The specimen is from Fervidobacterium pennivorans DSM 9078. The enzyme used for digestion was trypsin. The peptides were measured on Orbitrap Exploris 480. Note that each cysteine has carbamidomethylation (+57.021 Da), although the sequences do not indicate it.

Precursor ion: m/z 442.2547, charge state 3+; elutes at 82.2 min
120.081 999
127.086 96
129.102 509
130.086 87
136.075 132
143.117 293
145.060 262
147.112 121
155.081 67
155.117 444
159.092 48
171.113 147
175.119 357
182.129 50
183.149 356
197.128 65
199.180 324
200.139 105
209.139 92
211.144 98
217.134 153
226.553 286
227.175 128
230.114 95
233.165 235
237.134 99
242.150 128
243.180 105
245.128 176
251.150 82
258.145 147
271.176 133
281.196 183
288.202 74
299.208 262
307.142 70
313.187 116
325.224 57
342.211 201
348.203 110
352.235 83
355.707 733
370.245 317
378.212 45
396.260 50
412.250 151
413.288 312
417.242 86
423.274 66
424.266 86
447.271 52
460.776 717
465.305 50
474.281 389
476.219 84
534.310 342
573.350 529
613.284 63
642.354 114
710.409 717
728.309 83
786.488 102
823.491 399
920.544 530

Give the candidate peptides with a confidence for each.
SGIFPLHVWLR
Match confidence: high

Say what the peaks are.
120.081 immonium F, 143.117 internal GI-CO, 145.060 b2, 159.092 immonium W, 171.113 internal GI, 175.119 y1, 183.149 internal PL-CO, 209.139 internal HV-CO, 211.144 internal PL, 217.134 internal FP-CO, 237.134 internal HV, 245.128 internal FP, 251.150 internal LH, 258.145 b3, 271.176 y2-NH3, 288.202 y2, 348.203 internal PLH, 355.707 y5++, 412.250 y6++, 447.271 internal PLHV, 460.776 y7++, 474.281 y3, 534.310 y8++, 573.350 y4, 710.409 y5, 823.491 y6, 920.544 y7

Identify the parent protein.
Formate hydrogenlyase subunit 3/multisubunit Na+/H+ antiporter, MnhD subunit (Ferpe_2015, H9UEW9), residues 205 to 215.